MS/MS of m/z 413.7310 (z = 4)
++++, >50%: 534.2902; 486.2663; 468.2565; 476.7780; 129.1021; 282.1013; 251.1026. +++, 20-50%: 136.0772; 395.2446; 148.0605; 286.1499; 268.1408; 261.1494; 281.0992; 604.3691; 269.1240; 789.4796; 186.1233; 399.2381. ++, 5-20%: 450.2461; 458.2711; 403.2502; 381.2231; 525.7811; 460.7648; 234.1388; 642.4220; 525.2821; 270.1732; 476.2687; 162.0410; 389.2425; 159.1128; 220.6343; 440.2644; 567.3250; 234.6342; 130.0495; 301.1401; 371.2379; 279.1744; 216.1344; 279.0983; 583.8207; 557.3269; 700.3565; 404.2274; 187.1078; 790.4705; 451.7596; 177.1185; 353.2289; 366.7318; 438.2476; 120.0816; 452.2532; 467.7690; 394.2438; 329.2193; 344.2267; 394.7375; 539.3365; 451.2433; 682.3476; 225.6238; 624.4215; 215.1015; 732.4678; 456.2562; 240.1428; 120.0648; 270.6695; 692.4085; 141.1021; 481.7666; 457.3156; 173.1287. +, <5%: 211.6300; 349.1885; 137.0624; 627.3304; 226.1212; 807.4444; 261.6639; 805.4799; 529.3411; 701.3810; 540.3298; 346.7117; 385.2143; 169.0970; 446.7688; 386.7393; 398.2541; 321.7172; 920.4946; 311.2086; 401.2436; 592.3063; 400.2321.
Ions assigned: y1 (148.0605), y2 (261.1494), y3 (389.2425), y4 (476.2687), y5 (604.3691), y6 (732.4678), y6++ (366.7318), y7 (789.4796), y7++ (395.2446), y8++ (476.7780), y9++ (534.2902), y10++ (583.8207), y11++ (627.3304), y12+++ (456.2562), b2 (286.1499), b3 (399.2381), b4 (486.2663), b6 (700.3565), y1-H2O (130.0495), y7-NH3++ (386.7393), y8-H2O++ (467.7690), y9-H2O++ (525.2821), y9-NH3++ (525.7811), b2-H2O (268.1408), b2-NH3 (269.1240), b3-H2O (381.2231), b4-H2O (468.2565), b4-H2O++ (234.6342), b5-H2O (567.3250), b6-H2O (682.3476), a3 (371.2379), a4 (458.2711), int(SV-CO) (159.1128), int(SV-H2O) (169.0970), int(GK) (186.1233), int(SV) (187.1078), int(VD) (215.1015), int(KS) (216.1344), int(DY-CO) (251.1026), int(DY) (279.0983), int(SKL-H2O) (311.2086), int(SKL) (329.2193), int(KKS) (344.2267), int(YGK) (349.1885), int(KSKL) (457.3156), imm. Y (136.0772)
Putative IDs:
1. ERLSVDYGKKSKLE: 99%
Elemental formula: C72H122N20O24 | Calculated mass: 1650.8941 Da | Precursor error: +0.5 ppm | Explained intensity: 65% | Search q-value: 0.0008 | Observed mass: 1650.895 Da | Order not fixed by the main ion series: E1-R2

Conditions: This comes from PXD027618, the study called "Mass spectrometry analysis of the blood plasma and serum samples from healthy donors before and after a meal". Source organism: Homo sapiens. Healthy donors gave serum before a meal and 3, 5, 7 and 9 h after a meal to follow how microbiota-derived (non-human) peptides in the bloodstream change over time after food intake. Serum peptidomes were searched against a combined human and human-microbiota protein database. The sample: material: blood serum; clinical group: healthy; extract: endogenous peptides (below 10 kDa ultrafiltrate, C18 desalted). A protease was not used on the sample before the peptides were measured. The mass spectrometer was Q Exactive HF.